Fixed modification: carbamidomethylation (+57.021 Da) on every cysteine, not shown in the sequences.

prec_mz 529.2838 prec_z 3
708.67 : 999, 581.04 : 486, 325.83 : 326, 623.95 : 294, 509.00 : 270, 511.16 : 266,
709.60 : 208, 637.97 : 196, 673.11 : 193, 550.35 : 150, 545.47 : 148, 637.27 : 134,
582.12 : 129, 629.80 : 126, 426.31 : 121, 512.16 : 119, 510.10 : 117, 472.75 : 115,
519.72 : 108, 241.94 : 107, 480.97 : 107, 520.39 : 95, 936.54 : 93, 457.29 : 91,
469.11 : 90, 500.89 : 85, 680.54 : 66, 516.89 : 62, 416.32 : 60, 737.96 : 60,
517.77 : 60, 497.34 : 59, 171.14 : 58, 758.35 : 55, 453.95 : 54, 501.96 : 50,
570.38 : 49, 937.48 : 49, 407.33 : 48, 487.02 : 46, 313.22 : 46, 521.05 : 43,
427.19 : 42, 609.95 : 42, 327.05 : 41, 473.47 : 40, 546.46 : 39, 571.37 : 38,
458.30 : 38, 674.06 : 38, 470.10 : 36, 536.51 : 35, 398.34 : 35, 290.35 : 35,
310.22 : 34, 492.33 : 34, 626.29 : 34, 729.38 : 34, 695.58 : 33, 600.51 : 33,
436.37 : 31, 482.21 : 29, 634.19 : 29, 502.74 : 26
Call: AVAALAEFYAPHVAR, 0.99
Monoisotopic mass: 1584.8413 Da | Error: -7.4 ppm | Intensity explained: 46% | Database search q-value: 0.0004 | Neutral mass: 1584.830 Da
Fragment ions: 325.83 y6^2+, 407.33 y7^2+, 480.97 y8^2+, 545.47 y9^2+, 581.04 y10^2+, 637.27 y11^2+, 673.11 y12^2+, 708.67 y13^2+, 171.14 b2, 313.22 b4, 426.31 b5, 497.34 b6, 626.29 b7, 936.54 b9, 469.11 b9^2+, 241.94 y4^2+ or b3, 427.19 b5 isotope, 937.48 b9 isotope

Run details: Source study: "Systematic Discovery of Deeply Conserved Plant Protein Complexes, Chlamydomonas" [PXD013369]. Source organism: Chlamydomonas reinhardtii. Sample conditions: run type: fraction series; strain: UTEX 2337 (cell wall-less); material: whole cells; extract: nuclear extract (CelLytic PN kit); method: size exclusion fractionation (BioSep-SEC-s4000), Orbitrap Fusion; fraction: 34. The digesting enzyme was trypsin. Expect fragment mass errors of up to 0.5 m/z.